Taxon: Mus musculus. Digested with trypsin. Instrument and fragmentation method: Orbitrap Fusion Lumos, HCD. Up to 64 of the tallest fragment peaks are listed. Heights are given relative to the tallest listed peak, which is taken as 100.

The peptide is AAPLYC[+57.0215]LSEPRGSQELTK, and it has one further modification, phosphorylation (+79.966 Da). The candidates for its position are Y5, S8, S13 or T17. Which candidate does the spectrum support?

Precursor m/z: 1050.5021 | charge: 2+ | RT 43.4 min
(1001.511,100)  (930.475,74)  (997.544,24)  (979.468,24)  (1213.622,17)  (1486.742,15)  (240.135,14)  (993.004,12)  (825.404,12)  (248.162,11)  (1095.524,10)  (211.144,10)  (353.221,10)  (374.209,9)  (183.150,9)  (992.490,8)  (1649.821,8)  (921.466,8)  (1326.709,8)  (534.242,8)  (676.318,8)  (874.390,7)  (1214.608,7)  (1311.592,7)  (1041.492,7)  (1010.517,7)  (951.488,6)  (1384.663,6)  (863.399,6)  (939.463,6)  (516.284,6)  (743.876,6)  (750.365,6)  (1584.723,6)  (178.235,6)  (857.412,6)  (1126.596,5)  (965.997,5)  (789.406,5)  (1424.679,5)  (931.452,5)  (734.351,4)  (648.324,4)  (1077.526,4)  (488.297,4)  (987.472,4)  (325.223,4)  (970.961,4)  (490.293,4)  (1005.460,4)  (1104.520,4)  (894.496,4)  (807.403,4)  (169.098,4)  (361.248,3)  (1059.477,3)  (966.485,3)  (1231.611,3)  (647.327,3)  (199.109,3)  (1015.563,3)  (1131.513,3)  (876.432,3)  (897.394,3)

The modification must be on S13, not on T17, to fit y2 at 248.162, y3 at 361.248 and y4 at 490.293. Ion evidence (b8 at 876.432, b9 at 1005.460 and y9 at 1095.524) fits S13, not S8. Localization to S13 is in line with b6 at 676.318, y9 at 1095.524 and y11 at 1311.592; localization to Y5 is not. site: S13 | peptide: AAPLYC[+57.0215]LSEPRGS[+79.9663]QELTK.

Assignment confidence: very strong, 99%
Labelled peaks: 169.098 (internal AP), 183.150 (internal PL-CO), 211.144 (internal PL), 240.135 (b3), 248.162 (y2), 325.223 (a4), 353.221 (b4), 361.248 (y3), 374.209 (internal PLY), 490.293 (y4), 516.284 (b5), 534.242 (internal PLYC[+57.0215]), 647.327 (internal PLYC[+57.0215]L), 648.324 (a6), 676.318 (b6), 743.876 (y13-H3PO4²⁺), 789.406 (b7), 825.404 (y14-H3PO4²⁺), 874.390 (y14²⁺), 876.432 (b8), 930.475 (y16-H3PO4²⁺), 965.997 (y17-H3PO4²⁺), 970.961 (y16-NH3²⁺), 979.468 (y16²⁺), 987.472 (b9-H2O), 997.544 (y9-H3PO4), 1001.511 (prec-H3PO4²⁺), 1005.460 (b9), 1041.492 (prec-H2O²⁺), 1077.526 (y9-H2O), 1095.524 (y9), 1126.596 (y10-H3PO4), 1213.622 (y11-H3PO4), 1311.592 (y11), 1326.709 (y12-H3PO4), 1384.663 (b13-H3PO4), 1424.679 (y12), 1486.742 (y13-H3PO4), 1584.723 (y13), 1649.821 (y14-H3PO4)